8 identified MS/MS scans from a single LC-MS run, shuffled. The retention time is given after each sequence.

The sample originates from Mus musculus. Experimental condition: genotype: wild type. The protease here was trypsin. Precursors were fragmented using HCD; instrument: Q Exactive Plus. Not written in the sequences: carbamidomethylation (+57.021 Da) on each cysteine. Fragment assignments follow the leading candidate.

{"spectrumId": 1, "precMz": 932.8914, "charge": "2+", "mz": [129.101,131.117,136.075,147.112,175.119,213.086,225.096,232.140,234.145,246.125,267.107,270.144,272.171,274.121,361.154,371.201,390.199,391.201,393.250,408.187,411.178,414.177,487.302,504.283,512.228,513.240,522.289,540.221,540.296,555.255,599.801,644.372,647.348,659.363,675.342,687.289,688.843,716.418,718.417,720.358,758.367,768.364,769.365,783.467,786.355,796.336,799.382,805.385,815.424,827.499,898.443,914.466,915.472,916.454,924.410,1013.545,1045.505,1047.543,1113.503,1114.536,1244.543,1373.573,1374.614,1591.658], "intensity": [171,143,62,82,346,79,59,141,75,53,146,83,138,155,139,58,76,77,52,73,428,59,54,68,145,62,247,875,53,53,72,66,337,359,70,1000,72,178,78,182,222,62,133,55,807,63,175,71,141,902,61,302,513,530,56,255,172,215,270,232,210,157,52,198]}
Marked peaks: 129.10: y1-18, 136.08: imm Y, 147.11: y1, 234.15: y2, 246.13: a2, 274.12: b2, 361.15: b3, 371.20: y3, 687.29: y11^2, 796.34: y13^2, 799.38: y6, 1113.50: y9, 1244.54: y10, 1373.57: y11, 1591.66: y13
Peptide: LCSMEMGQEHQYHSK
P(correct): 99%
Elution time: 42.9 minutes

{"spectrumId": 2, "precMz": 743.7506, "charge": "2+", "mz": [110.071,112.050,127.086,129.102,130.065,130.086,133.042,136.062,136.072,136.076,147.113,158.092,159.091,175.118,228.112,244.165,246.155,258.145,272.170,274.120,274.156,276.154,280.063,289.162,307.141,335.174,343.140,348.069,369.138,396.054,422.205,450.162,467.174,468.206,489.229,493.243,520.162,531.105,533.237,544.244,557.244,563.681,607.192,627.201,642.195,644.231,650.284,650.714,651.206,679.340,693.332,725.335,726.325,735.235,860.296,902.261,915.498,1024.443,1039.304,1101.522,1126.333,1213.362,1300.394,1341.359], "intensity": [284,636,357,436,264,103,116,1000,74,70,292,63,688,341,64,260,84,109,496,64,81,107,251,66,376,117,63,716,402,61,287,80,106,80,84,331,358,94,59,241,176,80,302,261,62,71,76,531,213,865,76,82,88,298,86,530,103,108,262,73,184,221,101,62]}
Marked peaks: 110.07: imm H, 129.10: y1-18, 130.09: y1-17, 133.04: imm C(cam), 147.11: y1, 159.09: imm W, 274.12: b2, 307.14: y2, 343.14: b3-18, 467.17: y3, 520.16: y7^2, 563.68: y8^2, 607.19: y9^2, 627.20: y4, 642.20: y10-17^2, 650.71: y10^2, 735.24: precursor-17^2, 860.30: b7, 902.26: y6, 1039.30: y7, 1126.33: y8, 1213.36: y9, 1300.39: y10
Peptide: WSSSHCDCCCK
P(correct): 99%
Elution time: 26.4 minutes

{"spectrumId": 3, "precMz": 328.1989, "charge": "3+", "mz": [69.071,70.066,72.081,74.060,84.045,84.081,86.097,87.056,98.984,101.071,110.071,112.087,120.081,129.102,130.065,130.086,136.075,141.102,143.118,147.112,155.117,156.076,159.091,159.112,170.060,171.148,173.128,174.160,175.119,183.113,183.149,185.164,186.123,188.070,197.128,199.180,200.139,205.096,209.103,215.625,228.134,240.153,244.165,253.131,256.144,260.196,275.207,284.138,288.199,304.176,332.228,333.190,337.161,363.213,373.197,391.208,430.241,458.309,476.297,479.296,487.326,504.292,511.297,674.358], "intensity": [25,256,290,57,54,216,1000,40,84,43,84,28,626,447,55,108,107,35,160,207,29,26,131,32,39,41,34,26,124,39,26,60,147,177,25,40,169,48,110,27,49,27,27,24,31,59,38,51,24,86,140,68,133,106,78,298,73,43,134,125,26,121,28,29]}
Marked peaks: 74.06: y1^2, 84.08: imm K-17, 86.10: imm L/I, 112.09: imm R-17, 120.08: imm F, 129.10: y1-18, 130.09: y1-17, 147.11: y1, 186.12: internal GK, 205.10: internal FG, 240.15: y4^2, 275.21: y2, 304.18: b2, 332.23: y3, 333.19: internal FGK, 363.21: a3, 373.20: b3-18, 391.21: b3, 476.30: a4, 479.30: y4, 504.29: b4
Peptide: RFSLFGKK
P(correct): 99%
Elution time: 58.9 minutes

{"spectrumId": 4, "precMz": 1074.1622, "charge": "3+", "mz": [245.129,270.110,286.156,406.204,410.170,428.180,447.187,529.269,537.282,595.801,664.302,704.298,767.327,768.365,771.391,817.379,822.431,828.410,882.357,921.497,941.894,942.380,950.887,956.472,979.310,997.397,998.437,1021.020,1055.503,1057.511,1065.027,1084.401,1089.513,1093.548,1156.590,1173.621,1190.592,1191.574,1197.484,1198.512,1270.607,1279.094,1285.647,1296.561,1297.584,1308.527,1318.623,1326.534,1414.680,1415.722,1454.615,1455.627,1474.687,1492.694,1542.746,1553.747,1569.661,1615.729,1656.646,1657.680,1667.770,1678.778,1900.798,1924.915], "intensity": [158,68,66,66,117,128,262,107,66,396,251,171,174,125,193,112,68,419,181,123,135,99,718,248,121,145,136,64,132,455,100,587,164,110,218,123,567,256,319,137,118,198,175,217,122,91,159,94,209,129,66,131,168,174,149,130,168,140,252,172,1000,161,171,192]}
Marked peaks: 286.16: y2-17, 406.20: y7-17^2, 410.17: b5-18, 428.18: b5, 529.27: y9^2, 537.28: y4, 664.30: b7, 771.39: y6, 828.41: y7, 956.47: y8, 1057.51: y9, 1089.51: b11, 1156.59: y10, 1270.61: y22-17^2, 1279.09: y22^2, 1285.65: y11, 1318.62: b13, 1414.68: y12, 1474.69: y26-17^2, 1492.69: b15, 1542.75: y13, 1678.78: b16
Peptide: [-17.0265]-QGSTAVHPQEATQSSWQEEVTQGPHSFQR
P(correct): 99%
Elution time: 93.9 minutes

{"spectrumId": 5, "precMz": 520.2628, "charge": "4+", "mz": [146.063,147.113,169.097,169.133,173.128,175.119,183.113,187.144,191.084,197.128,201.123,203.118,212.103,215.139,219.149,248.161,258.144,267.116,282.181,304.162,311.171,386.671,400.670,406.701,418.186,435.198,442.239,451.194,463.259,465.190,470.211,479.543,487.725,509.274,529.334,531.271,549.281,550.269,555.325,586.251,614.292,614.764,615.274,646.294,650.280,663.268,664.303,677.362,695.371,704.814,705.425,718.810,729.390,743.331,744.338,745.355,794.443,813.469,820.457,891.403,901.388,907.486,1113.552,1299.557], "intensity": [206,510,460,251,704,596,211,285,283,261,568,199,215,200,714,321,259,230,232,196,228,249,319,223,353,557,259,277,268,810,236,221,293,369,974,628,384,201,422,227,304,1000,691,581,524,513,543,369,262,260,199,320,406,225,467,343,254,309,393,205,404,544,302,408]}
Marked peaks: 147.11: y1, 248.16: y2, 282.18: internal LPA, 400.67: b6^2, 465.19: b7^2, 479.54: b12^3, 529.33: y5, 586.25: b9^2, 614.76: b10^2, 650.28: b11^2, 663.27: b5, 718.81: b12^2, 1299.56: b11
Peptide: DRFEDHEIEGAHLPALTK
P(correct): 99%
Elution time: 84.8 minutes

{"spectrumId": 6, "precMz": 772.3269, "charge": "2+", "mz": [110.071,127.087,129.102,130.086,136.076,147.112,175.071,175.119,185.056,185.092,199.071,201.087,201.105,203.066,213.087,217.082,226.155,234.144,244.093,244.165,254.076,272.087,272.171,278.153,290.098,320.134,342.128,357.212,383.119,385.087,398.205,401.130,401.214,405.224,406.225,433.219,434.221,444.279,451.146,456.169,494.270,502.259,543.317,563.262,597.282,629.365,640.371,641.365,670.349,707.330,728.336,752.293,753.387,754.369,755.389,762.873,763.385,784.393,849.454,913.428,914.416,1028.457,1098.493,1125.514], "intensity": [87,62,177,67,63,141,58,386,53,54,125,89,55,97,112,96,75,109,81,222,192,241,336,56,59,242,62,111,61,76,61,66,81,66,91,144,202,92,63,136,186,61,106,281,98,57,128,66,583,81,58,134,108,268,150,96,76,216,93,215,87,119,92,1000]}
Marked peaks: 175.07: a2, 175.12: y1, 185.06: b2-18, 185.09: internal PD-28, 199.07: internal SE-18, 203.07: b2, 213.09: internal PD, 217.08: internal SE, 244.09: internal EN, 272.09: b3-18, 272.17: y2, 290.10: b3, 342.13: internal EPD, 401.13: b4-18, 401.21: y3, 456.17: internal PDEN, 502.26: y4, 563.26: y10^2, 670.35: y6, 784.39: y7, 913.43: y8, 1028.46: y9, 1125.51: y10
Peptide: DSSEPDENPATEPR
P(correct): 99%
Elution time: 39.0 minutes

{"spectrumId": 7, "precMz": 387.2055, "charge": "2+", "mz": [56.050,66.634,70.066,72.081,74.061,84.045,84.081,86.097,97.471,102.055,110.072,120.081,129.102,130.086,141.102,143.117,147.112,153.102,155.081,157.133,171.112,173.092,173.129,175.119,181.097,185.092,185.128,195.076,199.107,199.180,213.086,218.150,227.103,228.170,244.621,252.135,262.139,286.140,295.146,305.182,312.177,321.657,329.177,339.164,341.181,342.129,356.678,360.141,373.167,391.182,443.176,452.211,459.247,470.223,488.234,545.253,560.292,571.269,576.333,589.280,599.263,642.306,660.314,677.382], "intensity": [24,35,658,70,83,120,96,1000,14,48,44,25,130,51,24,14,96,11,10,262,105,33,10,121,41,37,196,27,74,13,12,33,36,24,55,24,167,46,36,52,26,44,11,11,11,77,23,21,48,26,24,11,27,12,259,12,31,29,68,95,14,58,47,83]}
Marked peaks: 70.07: imm P, 74.06: imm T, 84.05: imm E-18, 84.08: imm K-17, 86.10: imm L/I, 102.06: imm E, 129.10: y1-18, 130.09: y1-17, 147.11: y1, 155.08: internal AT-18, 157.13: a2, 171.11: internal TP-28, 173.09: internal AT, 181.10: internal TP-18, 185.13: b2, 199.11: internal TP, 227.10: internal PE, 244.62: y4^2, 262.14: y2, 286.14: y5-18^2, 295.15: y5^2, 321.66: y6-18^2, 342.13: internal PED, 373.17: y3-18, 391.18: y3, 443.18: internal TPED, 470.22: y4-18, 488.23: y4, 571.27: y5-18, 589.28: y5, 642.31: y6-18, 660.31: y6
Peptide: LATPEDK
P(correct): 99%
Elution time: 28.3 minutes

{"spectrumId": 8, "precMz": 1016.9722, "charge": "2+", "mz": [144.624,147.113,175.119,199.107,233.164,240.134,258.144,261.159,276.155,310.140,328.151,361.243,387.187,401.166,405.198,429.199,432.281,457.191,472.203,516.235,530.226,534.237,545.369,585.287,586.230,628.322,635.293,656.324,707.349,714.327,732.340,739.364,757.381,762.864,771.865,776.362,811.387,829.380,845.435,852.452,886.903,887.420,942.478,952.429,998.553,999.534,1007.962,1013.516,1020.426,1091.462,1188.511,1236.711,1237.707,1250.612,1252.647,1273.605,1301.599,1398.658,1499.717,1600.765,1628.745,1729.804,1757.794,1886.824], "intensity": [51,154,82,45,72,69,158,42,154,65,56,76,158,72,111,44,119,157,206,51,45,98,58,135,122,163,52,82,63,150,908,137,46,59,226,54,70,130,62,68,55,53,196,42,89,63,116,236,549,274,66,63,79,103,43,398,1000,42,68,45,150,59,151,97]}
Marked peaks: 147.11: y1, 199.11: internal PT, 233.16: a2, 258.14: y2-18, 261.16: b2, 276.16: y2, 310.14: internal PTE-18, 328.15: internal PTE, 387.19: y3-18, 405.20: y3, 457.19: internal PTEE, 516.24: y4-18, 534.24: y4, 635.29: y5, 707.35: y12^2, 714.33: y6-18, 732.34: y6, 762.86: y13-18^2, 771.87: y13^2, 776.36: b6, 829.38: y14^2, 845.44: y7, 886.90: y15^2, 942.48: y8, 1007.96: precursor-18^2, 1013.52: y9, 1020.43: b8, 1091.46: b9, 1188.51: b10, 1273.61: a11, 1301.60: b11, 1398.66: b12, 1499.72: b13, 1628.75: b14, 1757.79: b15, 1886.82: b16
Peptide: FLDDEREDAPLPTEEEK
P(correct): 99%
Elution time: 78.8 minutes